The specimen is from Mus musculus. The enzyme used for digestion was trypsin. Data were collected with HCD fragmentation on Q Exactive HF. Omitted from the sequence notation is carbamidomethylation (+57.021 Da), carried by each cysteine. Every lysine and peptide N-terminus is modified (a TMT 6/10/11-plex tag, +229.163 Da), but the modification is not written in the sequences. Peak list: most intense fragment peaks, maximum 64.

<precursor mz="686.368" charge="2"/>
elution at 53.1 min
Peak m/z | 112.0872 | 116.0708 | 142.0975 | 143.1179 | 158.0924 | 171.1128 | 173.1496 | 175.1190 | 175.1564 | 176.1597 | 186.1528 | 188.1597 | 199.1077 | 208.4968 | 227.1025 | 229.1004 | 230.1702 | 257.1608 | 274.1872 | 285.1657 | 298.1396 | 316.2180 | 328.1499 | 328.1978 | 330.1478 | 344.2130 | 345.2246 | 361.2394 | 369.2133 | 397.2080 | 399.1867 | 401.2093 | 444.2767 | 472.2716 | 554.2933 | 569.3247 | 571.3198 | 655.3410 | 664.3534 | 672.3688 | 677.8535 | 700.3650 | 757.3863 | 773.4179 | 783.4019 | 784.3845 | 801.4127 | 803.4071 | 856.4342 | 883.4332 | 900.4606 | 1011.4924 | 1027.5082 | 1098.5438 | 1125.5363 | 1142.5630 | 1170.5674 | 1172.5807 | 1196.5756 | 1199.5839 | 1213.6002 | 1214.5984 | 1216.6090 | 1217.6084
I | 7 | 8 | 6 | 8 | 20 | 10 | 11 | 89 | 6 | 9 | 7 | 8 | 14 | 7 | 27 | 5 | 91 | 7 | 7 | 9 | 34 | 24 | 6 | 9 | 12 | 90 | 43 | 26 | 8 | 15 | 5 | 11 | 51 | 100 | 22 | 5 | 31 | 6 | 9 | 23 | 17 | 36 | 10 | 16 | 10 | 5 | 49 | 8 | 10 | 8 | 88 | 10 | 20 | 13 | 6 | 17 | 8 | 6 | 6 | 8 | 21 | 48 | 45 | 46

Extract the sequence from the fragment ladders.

Precursor at m/z 686.368 and 2+, hence neutral mass 1370.721 Da.

y ions, from the C-terminus, starting at water plus a proton (19.018):
y1 175.1190: +156.1012 = R
y2 274.1872: +99.0682 = V
y3 345.2246: +71.0374 = A
y5 571.3198: +226.0952 = possibly E + P (order not shown)
y6 672.3688: +101.0490 = T
y7 803.4071: +131.0383 = M
y8 900.4606: +97.0535 = P
The gap from the last y ion to the whole peptide (MH+) is 471.27, which corresponds to possibly N + Q, after taking off the terminal +229.16 (order not shown)

b series read N-terminus first; origin at a proton (1.007):
b1 344.2130: +343.2057 = N with the terminal +229.16
b2 472.2716: +128.0586 = Q
b3 569.3247: +97.0531 = P
b4 700.3650: +131.0403 = M
b5 801.4127: +101.0477 = T
b7 1027.5082: +226.0955 = possibly E + P (order not shown)
b8 1098.5438: +71.0356 = A
MH+ less water exceeds the last b ion by 255.17, corresponding to possibly R + V (order not shown)

From these steps alone: NQPMT[gap 226.0955]AVR.

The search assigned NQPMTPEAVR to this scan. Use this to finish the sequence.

PE accounts for the 226.0955 gap (calc. 226.095).
Total: 1370.718 Da calculated, 1370.721 Da from the precursor.

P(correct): 0.99
Fragment assignments: immonium R-NH3 (112.0872), internal-AV-CO (143.1179), y1-NH3 (158.0924), internal-AV (171.1128), y1 (175.1190), internal-TP (199.1077), internal-PE (227.1025), internal-PM (229.1004), tag ion (230.1702), y2-NH3 (257.1608), y2 (274.1872), internal-PEA (298.1396), a1 (316.2180), internal-TPE (328.1499), y3-NH3 (328.1978), internal-PMT (330.1478), b1 (344.2130), y3 (345.2246), internal-PEAV (397.2080), internal-TPEA (399.1867), a2 (444.2767), b2 (472.2716), y5-NH3 (554.2933), b3 (569.3247), y5 (571.3198), y6-NH3 (655.3410), y6 (672.3688), precursor-NH3 2+ (677.8535), b4 (700.3650), a5 (773.4179), b5-H2O (783.4019), b5-NH3 (784.3845), b5 (801.4127), y7 (803.4071), y8-NH3 (883.4332), y8 (900.4606), y9-NH3 (1011.4924), b7 (1027.5082), b8 (1098.5438)